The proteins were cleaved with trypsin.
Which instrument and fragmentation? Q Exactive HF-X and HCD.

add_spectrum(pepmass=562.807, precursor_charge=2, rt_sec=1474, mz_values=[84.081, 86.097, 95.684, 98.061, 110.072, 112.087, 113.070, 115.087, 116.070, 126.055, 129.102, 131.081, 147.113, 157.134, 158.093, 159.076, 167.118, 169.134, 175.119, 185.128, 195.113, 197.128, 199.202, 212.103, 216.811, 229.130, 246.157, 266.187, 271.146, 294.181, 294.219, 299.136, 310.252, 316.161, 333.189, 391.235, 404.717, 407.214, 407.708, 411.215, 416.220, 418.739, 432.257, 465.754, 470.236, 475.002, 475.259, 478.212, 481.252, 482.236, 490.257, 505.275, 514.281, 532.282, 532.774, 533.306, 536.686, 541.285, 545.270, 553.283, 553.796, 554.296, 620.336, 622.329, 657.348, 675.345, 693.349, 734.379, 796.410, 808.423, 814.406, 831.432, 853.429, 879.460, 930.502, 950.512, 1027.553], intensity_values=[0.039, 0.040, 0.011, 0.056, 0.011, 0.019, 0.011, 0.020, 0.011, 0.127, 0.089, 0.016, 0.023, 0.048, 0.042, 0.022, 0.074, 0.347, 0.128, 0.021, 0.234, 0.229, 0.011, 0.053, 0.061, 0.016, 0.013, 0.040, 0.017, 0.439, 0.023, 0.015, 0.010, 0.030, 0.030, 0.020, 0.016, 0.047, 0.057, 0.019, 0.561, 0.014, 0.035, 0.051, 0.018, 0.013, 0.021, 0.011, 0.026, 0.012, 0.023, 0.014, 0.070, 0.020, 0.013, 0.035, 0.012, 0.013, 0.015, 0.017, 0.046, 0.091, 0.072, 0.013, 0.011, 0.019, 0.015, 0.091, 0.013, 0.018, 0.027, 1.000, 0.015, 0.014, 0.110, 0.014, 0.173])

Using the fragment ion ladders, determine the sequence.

The precursor ion at m/z 562.807 carries charge 2+, so its neutral mass is 1123.599 Da.

y fragments, read from the C-terminus, starting with one water and one proton (19.018):
y1 175.119: +156.101 = R
y2 246.157: +71.038 = A
y3 333.189: +87.032 = S
y4 432.257: +99.068 = V
y5 533.306: +101.049 = T
y6 620.336: +87.030 = S
y7 734.379: +114.043 = N
y8 831.432: +97.053 = P
y9 930.502: +99.070 = V
y10 1027.553: +97.051 = P
Beyond the last y ion, up to the whole peptide (MH+): 97.05 = P

Take a proton (1.007) as the start and read the b series from the N-terminus:
b2 195.113: +194.106 = a gap consistent with P + P
b3 294.181: +99.068 = V
b4 391.235: +97.054 = P
b5 505.275: +114.040 = N
b ion 879.460: +374.185 = a stretch that the mass alone does not identify
From the last b ion up to MH+ less water: 227.14 = a gap that fits A + R, or L/I + N, or Q + V (order open)

The matching sequence is PPVPNSTVSAR, which has a calculated mass of 1123.599 Da.

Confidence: secure, 99%
Annotation: R-NH3 immonium 112.087, internal SA-CO 131.081, y1-NH3 158.093, internal SA 159.076, a2 167.118, internal PV-CO 169.134, y1 175.119, b2 195.113, internal PV 197.128, internal PN 212.103, y2-NH3 229.130, y2 246.157, a3 266.187, b3 294.181, internal PNS 299.136, y3-NH3 316.161, y3 333.189, b4 391.235, y8-H2O++ 407.214, y8-NH3++ 407.708, y8++ 416.220, y4 432.257, y9++ 465.754, b5 505.275, y10++ 514.281, y5 533.306, p-H2O++ 553.796, p-NH3++ 554.296, y6 620.336, b7-H2O 675.345, y7 734.379, y8-NH3 814.406, y8 831.432, b9 879.460, y9 930.502, y10 1027.553